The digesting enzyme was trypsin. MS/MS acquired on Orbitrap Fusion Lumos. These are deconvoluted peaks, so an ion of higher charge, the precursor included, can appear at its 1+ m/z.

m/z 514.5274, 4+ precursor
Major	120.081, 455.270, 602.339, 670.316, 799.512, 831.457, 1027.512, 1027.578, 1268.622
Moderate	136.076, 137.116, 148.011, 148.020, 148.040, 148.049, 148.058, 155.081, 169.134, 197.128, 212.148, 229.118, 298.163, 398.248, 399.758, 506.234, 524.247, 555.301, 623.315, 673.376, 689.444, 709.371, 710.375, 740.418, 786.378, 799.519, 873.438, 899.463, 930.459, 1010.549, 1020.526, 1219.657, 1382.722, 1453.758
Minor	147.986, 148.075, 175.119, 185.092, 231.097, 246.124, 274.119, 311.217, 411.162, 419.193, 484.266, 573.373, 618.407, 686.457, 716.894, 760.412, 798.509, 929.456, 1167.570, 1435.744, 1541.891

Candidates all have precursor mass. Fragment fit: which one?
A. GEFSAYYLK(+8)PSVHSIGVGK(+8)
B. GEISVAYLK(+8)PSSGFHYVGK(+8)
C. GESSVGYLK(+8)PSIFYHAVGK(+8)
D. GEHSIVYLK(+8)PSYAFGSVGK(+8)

D, sequence GEHSIVYLK(+8)PSYAFGSVGK(+8). Ion types: b and y; matched: 2 for A, 2 for B, 2 for C and 16 for D.

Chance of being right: 0.99
Explained peaks: imm. F at 120.08; imm. Y at 136.08; y1-H2O at 137.12; y2 at 212.15; y3 at 311.22; y4 at 398.25; b4 at 411.16; internal PSYA at 419.19; y5 at 455.27; internal K(+8)PSY at 484.27; b5-H2O at 506.23; b5 at 524.25; y6 at 602.34; b6 at 623.32; y7 at 673.38; y13²⁺ at 716.89; b7 at 786.38; b8 at 899.46; y10 at 1020.53; b11 at 1219.66; b12 at 1382.72; b13-H2O at 1435.74; b13 at 1453.76